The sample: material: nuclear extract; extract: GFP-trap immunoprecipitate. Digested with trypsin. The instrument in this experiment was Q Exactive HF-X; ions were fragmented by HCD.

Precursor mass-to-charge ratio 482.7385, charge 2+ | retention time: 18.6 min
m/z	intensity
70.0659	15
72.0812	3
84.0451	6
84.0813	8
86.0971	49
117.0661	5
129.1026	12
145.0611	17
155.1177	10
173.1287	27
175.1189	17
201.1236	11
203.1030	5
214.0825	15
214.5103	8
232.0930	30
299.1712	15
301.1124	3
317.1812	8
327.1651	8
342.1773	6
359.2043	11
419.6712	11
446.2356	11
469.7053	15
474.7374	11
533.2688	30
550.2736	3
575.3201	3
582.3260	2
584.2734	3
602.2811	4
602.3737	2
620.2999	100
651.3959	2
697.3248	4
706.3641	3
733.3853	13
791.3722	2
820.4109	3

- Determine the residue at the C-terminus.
  Arginine [R].

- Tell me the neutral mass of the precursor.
  Neutral mass: 963.462 Da; formula: (m/z − 1.00728) × 2.

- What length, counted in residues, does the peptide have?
  It contains 10 residues.

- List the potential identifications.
  SGSISSSPSR
P(correct): 0.99

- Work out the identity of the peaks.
  620.2999 (y(6)), 86.0971 (imm L/I), 232.0930 (b(3)), 533.2688 (y(5)), 173.1287 (int SI-CO), 175.1189 (y(1)), 145.0611 (b(2)), 214.0825 (b(3)-H2O), 70.0659 (imm P), 733.3853 (y(7)), 446.2356 (y(4)), 201.1236 (int SI), 359.2043 (y(3)), 327.1651 (b(4)-H2O), 342.1773 (y(3)-NH3), 117.0661 (a(2)), 820.4109 (y(8))

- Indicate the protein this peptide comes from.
  Delta(14)-sterol reductase LBR (Lbr, Q3U9G9), residues 65 to 74.

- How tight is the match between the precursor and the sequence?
  m/z (calc) = 482.7383; error = +0.3 ppm.